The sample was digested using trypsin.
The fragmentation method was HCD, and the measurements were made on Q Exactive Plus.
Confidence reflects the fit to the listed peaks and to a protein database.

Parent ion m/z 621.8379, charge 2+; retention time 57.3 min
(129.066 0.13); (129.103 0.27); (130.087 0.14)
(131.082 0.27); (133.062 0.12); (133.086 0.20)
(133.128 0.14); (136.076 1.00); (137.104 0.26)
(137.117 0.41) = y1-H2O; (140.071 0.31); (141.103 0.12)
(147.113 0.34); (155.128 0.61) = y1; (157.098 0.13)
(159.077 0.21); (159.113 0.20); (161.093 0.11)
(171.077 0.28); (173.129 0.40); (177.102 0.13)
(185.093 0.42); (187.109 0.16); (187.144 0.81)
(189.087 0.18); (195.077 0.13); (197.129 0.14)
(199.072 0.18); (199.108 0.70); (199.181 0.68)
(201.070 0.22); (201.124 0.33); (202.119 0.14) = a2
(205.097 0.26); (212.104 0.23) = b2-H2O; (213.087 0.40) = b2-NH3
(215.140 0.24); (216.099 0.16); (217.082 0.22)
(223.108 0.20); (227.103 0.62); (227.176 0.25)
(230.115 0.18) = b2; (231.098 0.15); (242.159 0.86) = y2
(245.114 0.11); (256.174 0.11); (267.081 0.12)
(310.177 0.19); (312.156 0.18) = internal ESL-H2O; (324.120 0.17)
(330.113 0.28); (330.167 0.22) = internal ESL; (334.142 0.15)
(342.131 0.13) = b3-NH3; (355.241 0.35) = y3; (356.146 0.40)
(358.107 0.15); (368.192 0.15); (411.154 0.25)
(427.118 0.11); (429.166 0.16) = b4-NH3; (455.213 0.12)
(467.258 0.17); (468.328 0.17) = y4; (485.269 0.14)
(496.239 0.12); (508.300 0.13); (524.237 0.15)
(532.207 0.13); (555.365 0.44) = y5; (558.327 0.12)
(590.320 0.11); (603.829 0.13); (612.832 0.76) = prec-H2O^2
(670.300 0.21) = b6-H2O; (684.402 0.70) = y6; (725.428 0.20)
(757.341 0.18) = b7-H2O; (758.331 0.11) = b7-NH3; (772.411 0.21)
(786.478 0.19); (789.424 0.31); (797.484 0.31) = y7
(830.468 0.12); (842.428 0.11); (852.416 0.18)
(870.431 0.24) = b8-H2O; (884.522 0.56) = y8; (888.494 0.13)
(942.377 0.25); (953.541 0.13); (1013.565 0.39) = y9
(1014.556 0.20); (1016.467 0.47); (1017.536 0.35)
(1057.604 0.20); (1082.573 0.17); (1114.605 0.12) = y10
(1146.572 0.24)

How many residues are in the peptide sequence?
It contains 11 residues.

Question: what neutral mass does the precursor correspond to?
Applying (m/z − 1.00728) × 2 yields 1241.661 Da.

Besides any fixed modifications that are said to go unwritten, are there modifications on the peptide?
Yes. To report: a heavy SILAC label on K11.

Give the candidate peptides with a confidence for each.
QTESLESLLSK(+8.01)
Match probability: 99%

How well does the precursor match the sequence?
The m/z should be 621.8370 in theory, so the error is +1.4 ppm.